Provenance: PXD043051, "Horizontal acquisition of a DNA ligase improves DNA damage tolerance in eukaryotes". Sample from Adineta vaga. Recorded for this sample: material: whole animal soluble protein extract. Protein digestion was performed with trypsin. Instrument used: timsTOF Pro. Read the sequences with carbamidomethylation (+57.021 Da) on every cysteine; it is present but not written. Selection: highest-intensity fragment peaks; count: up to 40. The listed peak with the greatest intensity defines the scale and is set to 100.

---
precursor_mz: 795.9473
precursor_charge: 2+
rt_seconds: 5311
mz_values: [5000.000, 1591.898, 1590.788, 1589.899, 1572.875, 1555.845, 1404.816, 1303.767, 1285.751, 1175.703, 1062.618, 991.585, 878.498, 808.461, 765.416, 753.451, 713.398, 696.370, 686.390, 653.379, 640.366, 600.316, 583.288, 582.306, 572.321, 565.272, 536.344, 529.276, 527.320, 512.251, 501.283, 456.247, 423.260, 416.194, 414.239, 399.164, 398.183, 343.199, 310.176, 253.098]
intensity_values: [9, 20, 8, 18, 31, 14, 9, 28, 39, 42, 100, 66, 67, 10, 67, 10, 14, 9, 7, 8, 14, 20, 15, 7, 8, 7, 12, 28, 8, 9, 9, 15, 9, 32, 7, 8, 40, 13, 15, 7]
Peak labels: 310.176: y2+ | 343.199: internal TQI | 398.183: b3-H2O+ | 399.164: b3-NH3+ | 416.194: b3+ | 423.260: y3+ | 456.247: internal LLND | 501.283: a4+ | 512.251: b4-NH3+ | 529.276: b4+ | 536.344: y4+ | 572.321: a5+ | 582.306: b5-H2O+ | 583.288: b5-NH3+ | 600.316: b5+ | 696.370: b6-NH3+ | 713.398: b6+ | 765.416: y6+ | 878.498: y7+ | 991.585: y8+ | 1062.618: y9+ | 1175.703: y10+ | 1285.751: y11-H2O+ | 1303.767: y11+ | 1404.816: y12+
Proposed peptide: WTQIALLNDLIYK 99%
Molecular formula: C76H119N17O20; Error: -1.1 ppm; Share of listed intensity explained: 79%; Bonds covered: 10 of 12; Measured neutral mass: 1589.880 Da; Residues the ladder does not order: N8-D9, Y12-K13